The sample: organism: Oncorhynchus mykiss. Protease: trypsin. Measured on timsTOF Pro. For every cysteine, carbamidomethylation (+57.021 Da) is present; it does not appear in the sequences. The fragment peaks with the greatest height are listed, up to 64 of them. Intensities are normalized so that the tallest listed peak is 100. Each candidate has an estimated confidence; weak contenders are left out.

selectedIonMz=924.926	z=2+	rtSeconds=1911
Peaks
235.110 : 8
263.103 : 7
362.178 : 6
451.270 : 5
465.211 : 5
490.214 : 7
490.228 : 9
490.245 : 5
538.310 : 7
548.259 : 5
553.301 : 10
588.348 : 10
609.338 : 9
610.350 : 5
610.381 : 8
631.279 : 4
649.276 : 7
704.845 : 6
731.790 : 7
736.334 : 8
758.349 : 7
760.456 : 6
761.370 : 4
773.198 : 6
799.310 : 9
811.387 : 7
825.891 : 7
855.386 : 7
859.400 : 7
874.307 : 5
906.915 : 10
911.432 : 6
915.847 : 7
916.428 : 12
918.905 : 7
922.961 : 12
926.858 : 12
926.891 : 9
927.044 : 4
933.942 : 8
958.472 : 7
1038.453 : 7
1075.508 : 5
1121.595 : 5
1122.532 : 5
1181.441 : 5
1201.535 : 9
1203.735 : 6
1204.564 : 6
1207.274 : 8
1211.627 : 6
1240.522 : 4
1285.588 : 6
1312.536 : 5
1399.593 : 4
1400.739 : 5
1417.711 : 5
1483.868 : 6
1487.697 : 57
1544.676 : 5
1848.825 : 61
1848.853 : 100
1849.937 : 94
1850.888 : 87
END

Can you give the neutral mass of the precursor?
1847.837 Da, calculated as (m/z − 1.00728) × 2.

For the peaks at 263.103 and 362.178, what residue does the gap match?
The step is 99.075; valine (V) has residue mass 99.068 and matches it.

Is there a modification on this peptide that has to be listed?
Negative.

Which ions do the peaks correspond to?
1848.853 = prec, 1487.697 = y13, 916.428 = prec-NH3^2, 490.228 = b4, 609.338 = y5, 1201.535 = y10, 235.110 = a2, 263.103 = b2, 758.349 = b7-H2O, 958.472 = y8, 811.387 = y7, 1038.453 = b9, 362.178 = b3, 1285.588 = y11-NH3, 451.270 = y3, 1240.522 = b11, 631.279 = b6-NH3

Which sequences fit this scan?
DFVQGTQDFSDASYIR
Chance of being right: 99%